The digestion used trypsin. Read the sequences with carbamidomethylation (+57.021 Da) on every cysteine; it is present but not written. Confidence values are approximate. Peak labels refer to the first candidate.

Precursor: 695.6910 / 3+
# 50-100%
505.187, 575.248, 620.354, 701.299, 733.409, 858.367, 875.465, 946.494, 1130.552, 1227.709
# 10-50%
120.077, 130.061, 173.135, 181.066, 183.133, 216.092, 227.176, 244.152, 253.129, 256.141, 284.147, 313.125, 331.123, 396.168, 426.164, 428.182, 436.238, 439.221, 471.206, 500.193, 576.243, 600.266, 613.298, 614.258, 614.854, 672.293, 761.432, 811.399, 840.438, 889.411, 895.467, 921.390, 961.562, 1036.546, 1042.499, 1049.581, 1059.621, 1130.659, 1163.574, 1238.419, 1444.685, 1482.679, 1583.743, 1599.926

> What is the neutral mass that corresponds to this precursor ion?
2084.051 Da, where the mass equals 3 times (m/z − 1.00728).

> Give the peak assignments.
y7 at 761.432 | y8 +N at 875.465 | y9 +A at 946.494 | y10 +L at 1059.621 | y11 +A at 1130.659 | y12 +P at 1227.709 | b2 +SQ at 216.092 | b3 +D at 331.123 | b4 +P at 428.182 | b5 +F at 575.248 | b6 +P at 672.293 | b7 +W at 858.367 | b3-18 at 313.125 | immonium F at 120.077 | b5 iso1 at 576.243

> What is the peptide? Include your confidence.
  SQDPFPWPALANTLETVAK (very high)